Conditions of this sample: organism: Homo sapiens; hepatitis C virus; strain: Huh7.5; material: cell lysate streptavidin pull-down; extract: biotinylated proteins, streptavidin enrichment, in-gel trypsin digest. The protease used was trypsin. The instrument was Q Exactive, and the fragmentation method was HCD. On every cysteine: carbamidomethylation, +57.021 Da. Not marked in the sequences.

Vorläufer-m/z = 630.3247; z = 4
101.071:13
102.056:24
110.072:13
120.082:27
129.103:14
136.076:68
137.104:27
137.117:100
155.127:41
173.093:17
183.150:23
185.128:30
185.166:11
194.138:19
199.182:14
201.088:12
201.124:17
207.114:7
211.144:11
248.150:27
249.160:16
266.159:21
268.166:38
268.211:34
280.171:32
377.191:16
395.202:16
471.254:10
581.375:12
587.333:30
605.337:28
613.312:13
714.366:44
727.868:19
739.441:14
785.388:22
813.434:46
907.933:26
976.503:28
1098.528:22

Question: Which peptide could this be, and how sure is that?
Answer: {"EK(+8.01)EPIVGSTDYGK(+8.01)DEDSAEALLK(+8.01)": "very high"}

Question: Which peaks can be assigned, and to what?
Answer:
- y_1-H2O, 137.117
- immonium Y, 136.076
- y_1, 155.127
- y_2, 268.211
- AL internal, 185.128
- b_5-H2O, 587.333
- b_5, 605.337
- b_2-H2O, 248.150
- y_17++, 907.933
- a_1, 102.056
- PI-CO internal, 183.150
- y_10, 1098.528
- y_14++, 785.388
- b_2, 266.159
- y_13++, 727.868
- GK(+8.01) internal, 194.138
- AE-CO internal, 173.093
- b_3-H2O, 377.191
- b_3, 395.202
- y_7, 739.441
- AE internal, 201.088
- y_5, 581.375
- PI internal, 211.144

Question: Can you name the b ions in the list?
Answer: b2, b3 and b5.